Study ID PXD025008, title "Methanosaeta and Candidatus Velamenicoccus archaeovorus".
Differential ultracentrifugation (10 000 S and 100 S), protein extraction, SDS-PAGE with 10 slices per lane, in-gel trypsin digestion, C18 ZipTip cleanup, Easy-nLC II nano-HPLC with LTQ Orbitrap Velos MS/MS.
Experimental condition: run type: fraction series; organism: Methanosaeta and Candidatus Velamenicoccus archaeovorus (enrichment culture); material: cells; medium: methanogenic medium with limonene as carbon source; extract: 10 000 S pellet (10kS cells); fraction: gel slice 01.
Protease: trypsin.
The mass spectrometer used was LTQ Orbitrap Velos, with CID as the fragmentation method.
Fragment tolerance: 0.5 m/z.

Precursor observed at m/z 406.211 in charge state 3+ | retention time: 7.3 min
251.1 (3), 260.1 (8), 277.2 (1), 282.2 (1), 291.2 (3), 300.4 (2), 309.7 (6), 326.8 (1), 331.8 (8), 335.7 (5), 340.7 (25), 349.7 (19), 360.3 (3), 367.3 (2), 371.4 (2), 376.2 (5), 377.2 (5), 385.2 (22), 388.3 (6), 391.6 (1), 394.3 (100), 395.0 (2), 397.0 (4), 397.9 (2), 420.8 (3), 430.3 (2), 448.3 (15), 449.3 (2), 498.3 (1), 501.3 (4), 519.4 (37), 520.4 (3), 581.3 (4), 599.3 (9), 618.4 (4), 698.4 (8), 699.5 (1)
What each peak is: {"y_5": 519.4, "b_7-H2O 2+": 340.7, "b_8 2+": 385.2, "b_7 2+": 349.7, "y_4": 448.3, "b_6": 599.3, "y_5 2+": 260.1, "b_7": 698.4, "y_6 2+": 309.7, "y_3": 377.2, "y_5-H2O": 501.3, "b_6-H2O": 581.3, "y_6": 618.4, "y_5 M+1": 520.4, "b_9 2+": 420.8, "b_6 2+": 300.4, "y_4-H2O": 430.3, "y_4 M+1": 449.3, "b_5": 498.3, "b_7 M+1": 699.5}
Proposed peptide: AHTTSTVAATEK
Confidence in the match: 99%
Modifications: none
Chemical formula: C50H85N15O20
Theoretical neutral mass: 1215.6095 Da
Matched intensity: 55%
Bonds covered: 5 of 11
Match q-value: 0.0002
Observed mass: 1215.611 Da
Order taken from the database: A1-S5, T10-K12